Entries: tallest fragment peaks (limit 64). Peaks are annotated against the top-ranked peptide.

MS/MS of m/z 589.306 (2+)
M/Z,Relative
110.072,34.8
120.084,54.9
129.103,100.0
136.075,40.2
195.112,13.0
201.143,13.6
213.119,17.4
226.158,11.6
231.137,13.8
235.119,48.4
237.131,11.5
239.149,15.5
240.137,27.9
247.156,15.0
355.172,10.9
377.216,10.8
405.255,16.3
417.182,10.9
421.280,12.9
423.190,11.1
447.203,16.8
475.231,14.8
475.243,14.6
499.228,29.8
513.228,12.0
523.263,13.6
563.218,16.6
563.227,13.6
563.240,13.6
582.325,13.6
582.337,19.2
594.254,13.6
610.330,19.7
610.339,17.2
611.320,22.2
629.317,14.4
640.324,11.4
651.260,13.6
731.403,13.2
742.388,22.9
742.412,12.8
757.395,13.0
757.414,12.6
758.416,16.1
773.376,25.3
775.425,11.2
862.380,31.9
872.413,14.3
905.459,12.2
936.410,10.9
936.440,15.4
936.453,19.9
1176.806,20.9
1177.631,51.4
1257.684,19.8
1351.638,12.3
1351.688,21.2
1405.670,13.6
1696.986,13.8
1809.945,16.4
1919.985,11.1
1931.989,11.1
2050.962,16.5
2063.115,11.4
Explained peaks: 563.23 = y4, 773.38 = y6, 936.44 = y7, 405.26 = b3, 499.23 = y4-CH4SO, 110.07 = immonium H, 136.08 = immonium Y
Sequence: KIYPLPHM(ox)Y, 90%
Share of listed intensity explained: 14% | Bonds covered: 3 of 8 | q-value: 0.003 | Order not fixed by the main ion series: K1-I2, P4-L5, P6-Y9

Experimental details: The origin of the sample is Homo sapiens. Conditions of this sample: run type: fraction series; strain: IHW09072; material: HLA-homozygous B lymphoblastoid cells; medium: RPMI with 15% fetal bovine serum and sodium pyruvate; extract: HLA-DQ-bound peptides (SPVL3 antibody affinity eluate); fraction: RP-HPLC fraction 21. Undigested sample; no protease applied. Source instrument: TripleTOF 5600.